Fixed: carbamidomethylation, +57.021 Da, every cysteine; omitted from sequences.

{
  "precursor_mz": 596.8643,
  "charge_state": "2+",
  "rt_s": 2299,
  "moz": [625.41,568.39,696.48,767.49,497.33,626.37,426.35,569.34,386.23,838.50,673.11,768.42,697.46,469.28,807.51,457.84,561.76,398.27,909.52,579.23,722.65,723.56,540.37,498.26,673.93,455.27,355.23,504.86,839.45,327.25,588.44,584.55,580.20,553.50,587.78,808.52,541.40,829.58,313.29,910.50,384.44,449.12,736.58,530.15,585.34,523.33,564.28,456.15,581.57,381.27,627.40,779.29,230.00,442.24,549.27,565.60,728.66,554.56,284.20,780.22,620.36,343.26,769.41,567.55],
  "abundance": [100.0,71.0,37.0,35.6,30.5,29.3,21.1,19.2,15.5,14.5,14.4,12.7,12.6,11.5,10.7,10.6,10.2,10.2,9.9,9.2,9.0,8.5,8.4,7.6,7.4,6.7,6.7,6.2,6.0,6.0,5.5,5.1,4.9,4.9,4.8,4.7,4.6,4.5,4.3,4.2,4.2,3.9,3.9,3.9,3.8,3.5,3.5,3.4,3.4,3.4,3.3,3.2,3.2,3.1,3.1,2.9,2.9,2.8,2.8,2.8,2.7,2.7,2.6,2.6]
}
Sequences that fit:
- LAVAAAAPAAPAAK (almost certain, 99%)
PTMs: none | Chemical formula: C54H93N15O15 | Mass error: +13.8 ppm | Bonds covered: 8 of 13 | Measured neutral mass: 1191.714 Da | Order taken from the database: L1-A2, P8-A9, P11-K14
Peak identities:
- 386.23: y(4)
- 625.41: y(7)
- 696.48: y(8)
- 767.49: y(9)
- 838.50: y(10)
- 909.52: y(11)
- 455.27: y(11)++
- 504.86: y(12)++
- 284.20: b(3)
- 355.23: b(4)
- 426.35: b(5)
- 497.33: b(6)
- 568.39: b(7)
- 736.58: b(9)
- 807.51: b(10)
- 327.25: a(4)
- 398.27: a(5)
- 469.28: a(6)
- 540.37: y(13)++ or a(7)
- 498.26: b(6) M+1
- 569.34: b(7) M+1
- 626.37: y(7) M+1
- 697.46: y(8) M+1
- 768.42: y(9) M+1
- 808.52: b(10) M+1
- 839.45: y(10) M+1
- 910.50: y(11) M+1

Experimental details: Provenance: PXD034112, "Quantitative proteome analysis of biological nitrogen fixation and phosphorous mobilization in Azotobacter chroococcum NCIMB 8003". Sample conditions: organism: Azotobacter chroococcum; strain: NCIMB 8003; material: cells. The enzyme used for digestion was trypsin. Acquisition details: instrument Orbitrap Fusion, fragmentation CID. Expect fragment mass errors of up to 0.5 m/z.